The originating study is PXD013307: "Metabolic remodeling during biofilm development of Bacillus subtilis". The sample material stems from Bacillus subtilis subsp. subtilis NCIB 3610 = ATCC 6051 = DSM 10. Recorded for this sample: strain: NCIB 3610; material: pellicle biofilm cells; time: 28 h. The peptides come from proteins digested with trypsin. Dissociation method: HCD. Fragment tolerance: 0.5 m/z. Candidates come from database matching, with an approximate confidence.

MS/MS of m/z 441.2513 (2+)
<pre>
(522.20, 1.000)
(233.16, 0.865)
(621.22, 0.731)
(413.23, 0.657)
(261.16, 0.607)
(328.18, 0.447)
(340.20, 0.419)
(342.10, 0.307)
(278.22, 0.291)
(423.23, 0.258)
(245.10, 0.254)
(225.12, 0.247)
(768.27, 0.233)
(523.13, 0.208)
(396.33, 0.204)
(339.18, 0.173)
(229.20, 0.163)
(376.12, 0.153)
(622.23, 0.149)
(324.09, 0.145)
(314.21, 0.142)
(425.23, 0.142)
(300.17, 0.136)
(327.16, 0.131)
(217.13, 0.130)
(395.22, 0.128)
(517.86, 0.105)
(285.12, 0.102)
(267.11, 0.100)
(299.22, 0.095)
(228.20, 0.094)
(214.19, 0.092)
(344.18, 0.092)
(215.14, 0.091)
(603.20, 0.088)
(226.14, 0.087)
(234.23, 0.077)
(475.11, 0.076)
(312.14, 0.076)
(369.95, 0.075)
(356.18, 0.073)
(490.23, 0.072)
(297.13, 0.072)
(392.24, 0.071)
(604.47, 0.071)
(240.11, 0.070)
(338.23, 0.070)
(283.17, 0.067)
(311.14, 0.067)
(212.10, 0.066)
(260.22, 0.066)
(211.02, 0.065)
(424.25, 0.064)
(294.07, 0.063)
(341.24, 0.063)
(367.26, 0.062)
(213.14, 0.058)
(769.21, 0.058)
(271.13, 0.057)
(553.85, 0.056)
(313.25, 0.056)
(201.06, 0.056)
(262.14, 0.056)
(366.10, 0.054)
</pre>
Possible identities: {"LFVPFMK": 0.99}
PTMs: none; Chemical formula: C45H68N8O8S; Theoretical neutral mass: 880.4881 Da; Precursor error: -0.0 ppm; Intensity explained: 42%; Bond coverage: 5 of 6; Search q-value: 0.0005; Organism: Bacillus subtilis; Order not shown by the fragments: M6-K7
Annotated peaks: 522.20 [y4], 233.16 [a2], 621.22 [y5], 261.16 [b2], 342.10 [b3-H2O], 278.22 [y2], 768.27 [y6], 523.13 [y4 M+1], 622.23 [y5 M+1], 425.23 [y3], 311.14 [y5^2+], 769.21 [y6 M+1]